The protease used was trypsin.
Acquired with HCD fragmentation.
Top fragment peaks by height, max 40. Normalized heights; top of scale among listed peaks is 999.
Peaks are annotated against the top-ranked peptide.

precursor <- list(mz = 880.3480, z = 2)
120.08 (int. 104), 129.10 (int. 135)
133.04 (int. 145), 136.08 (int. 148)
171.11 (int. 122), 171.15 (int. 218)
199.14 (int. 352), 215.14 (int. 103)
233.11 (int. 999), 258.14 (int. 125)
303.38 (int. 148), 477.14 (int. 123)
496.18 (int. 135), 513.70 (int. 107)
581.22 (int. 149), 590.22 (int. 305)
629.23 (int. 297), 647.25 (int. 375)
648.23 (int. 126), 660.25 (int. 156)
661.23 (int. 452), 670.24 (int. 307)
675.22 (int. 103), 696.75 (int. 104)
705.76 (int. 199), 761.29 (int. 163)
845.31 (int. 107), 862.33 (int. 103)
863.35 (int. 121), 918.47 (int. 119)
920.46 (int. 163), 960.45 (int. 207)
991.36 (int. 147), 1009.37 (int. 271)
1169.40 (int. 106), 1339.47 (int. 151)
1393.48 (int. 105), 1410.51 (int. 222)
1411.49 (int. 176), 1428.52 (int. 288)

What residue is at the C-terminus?
That is aspartate (D).

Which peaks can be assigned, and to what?
y2 +VD (233.11) | b5 (477.14) | b7 +GL (647.25) | b8 +N (761.29) | b9 +T (862.33) | b10 +M(+15.99) (1009.37) | b11 +C(+57.02) (1169.40) | b14 +TSA (1428.52) | b7-H2O (629.23) | b9-NH3 (845.31) | b10-H2O (991.36) | b13-H2O (1339.47) | b14-H2O (1410.51) | b14-NH3 (1411.49) | GL internal (171.11) | VV-CO internal (171.15) | VV internal (199.14) | SAV internal (258.14) | imm(C(cam)) (133.04)

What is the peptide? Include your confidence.
1. GDGSC(+57.02)GLNTM(+15.99)C(+57.02)TSAVVD, 99%

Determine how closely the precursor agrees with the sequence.
Error in ppm: -2.5 (calculated m/z 880.3502).

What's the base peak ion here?
It is y2 at m/z 233.11: the last 2 residues (VD), charge 1+.

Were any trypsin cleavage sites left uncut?
No missed sites.